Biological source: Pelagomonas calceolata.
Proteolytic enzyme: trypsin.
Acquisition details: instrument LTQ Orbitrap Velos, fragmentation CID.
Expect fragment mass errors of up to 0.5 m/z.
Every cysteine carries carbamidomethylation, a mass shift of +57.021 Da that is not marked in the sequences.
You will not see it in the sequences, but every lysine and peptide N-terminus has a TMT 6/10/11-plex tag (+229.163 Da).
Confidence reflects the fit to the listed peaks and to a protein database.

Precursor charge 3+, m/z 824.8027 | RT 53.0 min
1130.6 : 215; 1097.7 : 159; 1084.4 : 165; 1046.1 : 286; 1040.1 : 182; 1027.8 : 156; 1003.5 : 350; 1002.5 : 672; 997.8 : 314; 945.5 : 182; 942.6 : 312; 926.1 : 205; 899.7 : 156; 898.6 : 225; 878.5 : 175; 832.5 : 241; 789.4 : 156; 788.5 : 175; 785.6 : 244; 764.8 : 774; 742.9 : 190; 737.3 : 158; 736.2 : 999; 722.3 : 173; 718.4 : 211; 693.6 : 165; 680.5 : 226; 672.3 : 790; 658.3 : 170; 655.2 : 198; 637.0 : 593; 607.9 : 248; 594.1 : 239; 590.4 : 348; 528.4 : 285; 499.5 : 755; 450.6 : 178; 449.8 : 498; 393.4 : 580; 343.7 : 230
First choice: KVVIVGCGAQGLNQGLNMR (99%)
Calculated monoisotopic mass: 2471.3870 Da
Precursor error: -0.3 ppm
Backbone bonds with an ion: 12 of 18
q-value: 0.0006
Neutral mass: 2471.386 Da
Residues whose order the peaks leave open: K1-V2, G6-C7, G8-A9, G15-N17, M18-R19
Assignments:
1130.6 : 215 <y10>; 1097.7 : 159 <n/a>; 1084.4 : 165 <b17++>; 1046.1 : 286 <n/a>; 1040.1 : 182 <n/a>; 1027.8 : 156 <n/a>; 1003.5 : 350 <y9 M+1>; 1002.5 : 672 <y9>; 997.8 : 314 <b5>; 945.5 : 182 <y8>; 942.6 : 312 <n/a>; 926.1 : 205 <n/a>; 899.7 : 156 <b4 M+1>; 898.6 : 225 <b4>; 878.5 : 175 <n/a>; 832.5 : 241 <y7>; 789.4 : 156 <n/a>; 788.5 : 175 <n/a>; 785.6 : 244 <b3>; 764.8 : 774 <b11++>; 742.9 : 190 <n/a>; 737.3 : 158 <n/a>; 736.2 : 999 <b10++>; 722.3 : 173 <n/a>; 718.4 : 211 <y6>; 693.6 : 165 <n/a>; 680.5 : 226 <n/a>; 672.3 : 790 <b9++>; 658.3 : 170 <n/a>; 655.2 : 198 <n/a>; 637.0 : 593 <n/a>; 607.9 : 248 <b7++>; 594.1 : 239 <n/a>; 590.4 : 348 <y5>; 528.4 : 285 <n/a>; 499.5 : 755 <b5++>; 450.6 : 178 <n/a>; 449.8 : 498 <b4++>; 393.4 : 580 <b3++>; 343.7 : 230 <b2++>